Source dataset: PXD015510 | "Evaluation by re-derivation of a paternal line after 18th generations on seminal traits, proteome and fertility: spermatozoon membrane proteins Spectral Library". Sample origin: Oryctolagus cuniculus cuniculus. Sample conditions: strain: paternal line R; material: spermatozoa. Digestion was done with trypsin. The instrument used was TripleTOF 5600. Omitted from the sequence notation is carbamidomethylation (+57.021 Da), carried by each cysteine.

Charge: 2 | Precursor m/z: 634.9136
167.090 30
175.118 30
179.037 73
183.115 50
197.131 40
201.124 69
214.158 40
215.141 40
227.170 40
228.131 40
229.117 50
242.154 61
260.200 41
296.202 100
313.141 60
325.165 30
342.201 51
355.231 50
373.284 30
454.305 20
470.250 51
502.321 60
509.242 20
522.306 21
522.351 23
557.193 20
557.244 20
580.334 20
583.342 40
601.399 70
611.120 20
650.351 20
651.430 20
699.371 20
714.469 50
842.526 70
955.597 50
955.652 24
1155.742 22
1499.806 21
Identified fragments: 260.20: y2+ | 373.28: y3+ | 502.32: y4+ | 601.40: y5+ | 714.47: y6+ | 842.53: y7+ | 1155.74: y10+ | 201.12: b2+ | 183.12: b2-H2O+ | 296.20: b3-H2O+ | 454.31: int(LQLV)
Call: LSLLQLVEILK
Match probability: 99%
Modifications: none
Formula: C60H109N13O16
Mass error: +0.9 ppm
Explained intensity: 36%
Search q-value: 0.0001
From protein: Myosin IC (MYO1C, A0A5F9DIY4)
Position in protein: 543-553
Organism: Oryctolagus cuniculus
Observed mass: 1267.813 Da